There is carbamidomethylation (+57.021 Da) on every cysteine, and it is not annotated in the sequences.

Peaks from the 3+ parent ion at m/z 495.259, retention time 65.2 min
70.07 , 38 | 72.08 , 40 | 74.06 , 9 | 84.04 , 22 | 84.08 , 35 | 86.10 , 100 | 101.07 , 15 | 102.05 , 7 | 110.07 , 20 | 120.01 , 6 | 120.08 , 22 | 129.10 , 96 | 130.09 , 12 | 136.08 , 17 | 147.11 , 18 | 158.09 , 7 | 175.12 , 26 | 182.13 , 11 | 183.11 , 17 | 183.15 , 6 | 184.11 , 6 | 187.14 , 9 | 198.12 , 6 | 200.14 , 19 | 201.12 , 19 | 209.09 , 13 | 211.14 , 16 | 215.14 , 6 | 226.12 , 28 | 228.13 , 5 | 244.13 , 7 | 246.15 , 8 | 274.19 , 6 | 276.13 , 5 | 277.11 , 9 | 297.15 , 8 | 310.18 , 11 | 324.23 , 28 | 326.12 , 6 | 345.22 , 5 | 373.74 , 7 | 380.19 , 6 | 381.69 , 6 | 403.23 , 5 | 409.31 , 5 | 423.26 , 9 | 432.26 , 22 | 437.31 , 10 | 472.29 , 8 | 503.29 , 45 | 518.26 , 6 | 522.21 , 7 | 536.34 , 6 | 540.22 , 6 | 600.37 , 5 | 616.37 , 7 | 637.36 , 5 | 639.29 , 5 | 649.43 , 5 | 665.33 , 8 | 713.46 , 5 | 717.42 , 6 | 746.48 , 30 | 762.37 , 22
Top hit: EIHCVQTIASVAR (prob. 99%)
Modified residues: only the fixed ones | Monoisotopic mass: 1482.7613 Da | Intensity explained: 37% | Cleavages seen: 10 of 12 | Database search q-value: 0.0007 | Protein match: GATOR2 complex protein WDR24 (Wdr24, Q8CFJ9) | Taxon: Mus musculus | Precursor neutral mass: 1482.755 Da | Order taken from the database: E1-H3
Labelled peaks:
70.07 , 38 (?) | 72.08 , 40 (immonium V) | 74.06 , 9 (immonium T) | 84.04 , 22 (immonium E-18) | 84.08 , 35 (?) | 86.10 , 100 (immonium L/I) | 101.07 , 15 (immonium Q) | 102.05 , 7 (a(1)) | 110.07 , 20 (immonium H) | 120.01 , 6 (?) | 120.08 , 22 (?) | 129.10 , 96 (?) | 130.09 , 12 (?) | 136.08 , 17 (?) | 147.11 , 18 (?) | 158.09 , 7 (y(1)-17) | 175.12 , 26 (y(1)) | 182.13 , 11 (?) | 183.11 , 17 (?) | 183.15 , 6 (?) | 184.11 , 6 (?) | 187.14 , 9 (?) | 198.12 , 6 (?) | 200.14 , 19 (?) | 201.12 , 19 (?) | 209.09 , 13 (?) | 211.14 , 16 (?) | 215.14 , 6 (a(2)) | 226.12 , 28 (?) | 228.13 , 5 (?) | 244.13 , 7 (?) | 246.15 , 8 (y(2)) | 274.19 , 6 (?) | 276.13 , 5 (?) | 277.11 , 9 (?) | 297.15 , 8 (?) | 310.18 , 11 (?) | 324.23 , 28 (?) | 326.12 , 6 (?) | 345.22 , 5 (y(3)) | 373.74 , 7 (?) | 380.19 , 6 (b(3)) | 381.69 , 6 (?) | 403.23 , 5 (?) | 409.31 , 5 (?) | 423.26 , 9 (?) | 432.26 , 22 (y(4)) | 437.31 , 10 (?) | 472.29 , 8 (?) | 503.29 , 45 (y(5)) | 518.26 , 6 (?) | 522.21 , 7 (b(4)-18) | 536.34 , 6 (?) | 540.22 , 6 (b(4)) | 600.37 , 5 (?) | 616.37 , 7 (y(6)) | 637.36 , 5 (?) | 639.29 , 5 (b(5)) | 649.43 , 5 (?) | 665.33 , 8 (?) | 713.46 , 5 (?) | 717.42 , 6 (y(7)) | 746.48 , 30 (?) | 762.37 , 22 (?)

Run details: Organism: Mus musculus. Sample conditions: strain: Pkd1 flox/flox; Pax8rtTA; TetOCre; material: primary kidney cell culture; extract: anti-Anks3 immunoprecipitate, 75 kDa gel band. Cleavage enzyme: trypsin. Data acquired on Q Exactive Plus.